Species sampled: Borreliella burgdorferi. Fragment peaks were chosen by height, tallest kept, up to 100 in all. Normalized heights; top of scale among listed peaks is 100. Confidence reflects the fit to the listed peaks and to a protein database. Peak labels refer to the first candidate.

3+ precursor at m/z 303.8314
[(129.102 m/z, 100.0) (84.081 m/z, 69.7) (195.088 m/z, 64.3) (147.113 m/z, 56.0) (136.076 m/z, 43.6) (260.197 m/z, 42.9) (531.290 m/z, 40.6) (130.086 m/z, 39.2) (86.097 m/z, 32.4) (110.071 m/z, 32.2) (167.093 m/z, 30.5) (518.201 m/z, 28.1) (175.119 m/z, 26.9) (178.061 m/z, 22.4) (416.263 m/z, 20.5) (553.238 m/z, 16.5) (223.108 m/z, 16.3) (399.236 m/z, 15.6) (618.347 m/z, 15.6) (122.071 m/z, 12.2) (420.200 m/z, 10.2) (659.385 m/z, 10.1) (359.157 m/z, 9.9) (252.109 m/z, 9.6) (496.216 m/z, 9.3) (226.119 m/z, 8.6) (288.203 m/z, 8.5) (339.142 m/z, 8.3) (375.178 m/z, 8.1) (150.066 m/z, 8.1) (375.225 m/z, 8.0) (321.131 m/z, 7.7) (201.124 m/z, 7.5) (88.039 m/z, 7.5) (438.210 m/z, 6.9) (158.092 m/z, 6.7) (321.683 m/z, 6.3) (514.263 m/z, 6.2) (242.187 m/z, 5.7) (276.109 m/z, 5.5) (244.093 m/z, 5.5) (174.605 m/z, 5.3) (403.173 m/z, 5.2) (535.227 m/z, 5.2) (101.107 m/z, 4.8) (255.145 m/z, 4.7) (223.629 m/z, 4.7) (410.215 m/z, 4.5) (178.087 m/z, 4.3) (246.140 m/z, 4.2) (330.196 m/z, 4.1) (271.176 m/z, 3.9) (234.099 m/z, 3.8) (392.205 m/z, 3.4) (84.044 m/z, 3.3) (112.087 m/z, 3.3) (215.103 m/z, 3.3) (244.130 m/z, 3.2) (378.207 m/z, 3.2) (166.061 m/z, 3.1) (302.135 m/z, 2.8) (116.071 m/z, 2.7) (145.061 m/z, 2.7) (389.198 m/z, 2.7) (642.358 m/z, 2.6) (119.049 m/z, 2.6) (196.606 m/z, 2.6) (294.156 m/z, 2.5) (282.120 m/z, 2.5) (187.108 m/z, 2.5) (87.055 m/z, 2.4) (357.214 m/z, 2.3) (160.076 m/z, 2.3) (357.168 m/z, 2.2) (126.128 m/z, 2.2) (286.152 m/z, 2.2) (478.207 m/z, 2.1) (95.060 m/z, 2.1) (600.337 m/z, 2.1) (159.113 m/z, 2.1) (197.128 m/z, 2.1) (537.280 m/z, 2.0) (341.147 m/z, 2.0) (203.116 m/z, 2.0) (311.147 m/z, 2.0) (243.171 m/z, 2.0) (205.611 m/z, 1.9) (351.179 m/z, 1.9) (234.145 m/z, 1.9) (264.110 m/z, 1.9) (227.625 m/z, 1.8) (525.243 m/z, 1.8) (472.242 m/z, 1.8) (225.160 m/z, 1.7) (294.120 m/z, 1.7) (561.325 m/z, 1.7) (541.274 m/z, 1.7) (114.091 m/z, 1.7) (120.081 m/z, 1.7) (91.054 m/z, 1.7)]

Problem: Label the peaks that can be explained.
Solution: {"175.119": "y1 +R", "288.203": "y2 +I", "416.263": "y3 +Q", "531.290": "y4 +N[+0.9840]", "659.385": "y5 +K", "330.196": "y5++", "158.092": "y1-NH3", "271.176": "y2-NH3", "399.236": "y3-NH3", "514.263": "y4-NH3", "642.358": "y5-NH3", "321.683": "y5-NH3++", "223.108": "a2", "84.044": "immonium Q-NH3", "84.081": "immonium K-NH3", "86.097": "immonium L/I", "101.107": "immonium K", "112.087": "immonium R-NH3", "136.076": "immonium Y"}

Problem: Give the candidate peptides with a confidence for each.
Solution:
* SYKN[+0.9840]QIR | 0.98